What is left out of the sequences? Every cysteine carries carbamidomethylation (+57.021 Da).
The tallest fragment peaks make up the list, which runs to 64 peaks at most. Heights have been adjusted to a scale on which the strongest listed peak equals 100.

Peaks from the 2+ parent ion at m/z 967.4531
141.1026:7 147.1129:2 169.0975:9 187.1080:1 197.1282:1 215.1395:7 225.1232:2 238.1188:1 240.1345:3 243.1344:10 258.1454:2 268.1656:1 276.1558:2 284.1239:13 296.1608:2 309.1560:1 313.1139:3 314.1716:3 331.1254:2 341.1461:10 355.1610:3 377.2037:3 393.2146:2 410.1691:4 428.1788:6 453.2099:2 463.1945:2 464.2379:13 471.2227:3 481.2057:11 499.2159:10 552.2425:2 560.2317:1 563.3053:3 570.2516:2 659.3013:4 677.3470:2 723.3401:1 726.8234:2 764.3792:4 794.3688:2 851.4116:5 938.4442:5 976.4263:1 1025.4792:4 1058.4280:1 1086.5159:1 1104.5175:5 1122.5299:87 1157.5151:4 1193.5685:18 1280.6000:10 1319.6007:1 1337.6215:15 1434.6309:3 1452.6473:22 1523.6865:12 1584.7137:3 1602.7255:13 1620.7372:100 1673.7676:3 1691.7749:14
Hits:
#1 ELAPAN(+0.98)GSAPSSSSNVSTEK | confident
Molecular formula: C78H128N22O35; Mass error: +0.2 ppm; Cleavages seen: 18 of 19; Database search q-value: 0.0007; Protein: ATP-dependent zinc metalloprotease FtsH (ftsH1, A0ABY3Z1S7); Protein's organism: Streptomyces rimosus; Order not shown by the fragments: E1-L2
Fragment annotation:
  147.1129 y1
  276.1558 y2
  377.2037 y3
  464.2379 y4
  563.3053 y5
  677.3470 y6
  764.3792 y7
  851.4116 y8
  938.4442 y9
  1025.4792 y10
  1122.5299 y11
  1193.5685 y12
  1280.6000 y13
  1337.6215 y14
  1452.6473 y15
  726.8234 y15++
  1523.6865 y16
  1620.7372 y17
  1691.7749 y18
  243.1344 b2
  314.1716 b3
  258.1454 y2-H2O
  1104.5175 y11-H2O
  1319.6007 y14-H2O
  1434.6309 y15-H2O
  1602.7255 y17-H2O
  1673.7676 y18-H2O
  225.1232 b2-H2O
  296.1608 b3-H2O
  393.2146 b4-H2O
  794.3688 b9-H2O
  215.1395 a2
  141.1026 int(AP-CO)
  169.0975 int(AP)
  187.1080 int(VS)
  240.1345 int(APA)
  284.1239 int(PAN(+0.98))
  331.1254 int(AN(+0.98)GS)
  341.1461 int(PAN(+0.98)G)
  355.1610 int(APAN(+0.98))
  428.1788 int(PAN(+0.98)GS)
  499.2159 int(PAN(+0.98)GSA)
  560.2317 int(PSSSSN)

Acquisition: Organism: Streptomyces rimosus subsp. rimosus. The sample: material: cells. The sample was digested using trypsin. These spectra were measured on Q Exactive HF. Charge deconvolution was applied to those fragments whose charge was readable.